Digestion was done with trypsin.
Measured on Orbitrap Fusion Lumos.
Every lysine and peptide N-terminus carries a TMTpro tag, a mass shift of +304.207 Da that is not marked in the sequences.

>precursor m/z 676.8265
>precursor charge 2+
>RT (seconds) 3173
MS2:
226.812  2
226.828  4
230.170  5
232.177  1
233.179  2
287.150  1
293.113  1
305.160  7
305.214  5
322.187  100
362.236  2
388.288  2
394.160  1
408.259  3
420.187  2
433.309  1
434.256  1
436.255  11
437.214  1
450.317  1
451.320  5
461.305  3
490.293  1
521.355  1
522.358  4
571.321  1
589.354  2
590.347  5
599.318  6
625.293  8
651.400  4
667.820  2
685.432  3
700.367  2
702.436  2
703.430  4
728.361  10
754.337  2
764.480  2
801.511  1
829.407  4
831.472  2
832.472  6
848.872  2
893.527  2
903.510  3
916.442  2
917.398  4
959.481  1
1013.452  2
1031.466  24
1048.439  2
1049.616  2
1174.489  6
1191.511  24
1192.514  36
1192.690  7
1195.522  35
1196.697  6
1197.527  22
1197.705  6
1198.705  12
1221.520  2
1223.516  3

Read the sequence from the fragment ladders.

The uncharged mass of the precursor at m/z 676.8265 (2+) is 1351.638 Da.

y ladder, starting at 19.018 for water plus a proton, read from the C-terminus:
y2 322.187: +303.169 = maybe F + R; order not shown
y3 437.214: +115.027 = D
y5 625.293: +188.079 = maybe G + M, or S + T; order not shown
y6 754.337: +129.044 = E
y7 917.398: +163.061 = Y
The last y ion falls 435.25 short of MH+, which corresponds to M with the terminal +304.21

In the b series, reading runs from the N-terminus and begins at a proton (1.007):
b1 436.255: +435.248 = M with the terminal +304.21
b2 599.318: +163.063 = Y
b3 728.361: +129.043 = E
b4 829.407: +101.046 = T
b5 916.442: +87.035 = S
b6 1031.466: +115.024 = D
What remains between the final b ion and the whole peptide (MH+, less water)? 303.17 = maybe F + R; order not shown

Putting the steps together: MYETSD[gap 303.169]. This is not a full sequence.

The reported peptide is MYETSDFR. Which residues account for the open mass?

The gap of 303.169 is FR, calculated 303.170.
The whole peptide comes to 1351.640 Da, against 1351.638 measured.

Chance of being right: 99%
Labelled peaks: 293.113: internal-YE, 305.160: y2-NH3, 305.214: whole tag, 322.187: y2, 394.160: internal-YET, 408.259: a1, 420.187: y3-NH3, 436.255: b1, 437.214: y3, 571.321: a2, 599.318: b2, 625.293: y5, 667.820: p-H2O++, 700.367: a3, 728.361: b3, 754.337: y6, 829.407: b4, 916.442: b5, 917.398: y7, 1013.452: b6-H2O, 1031.466: b6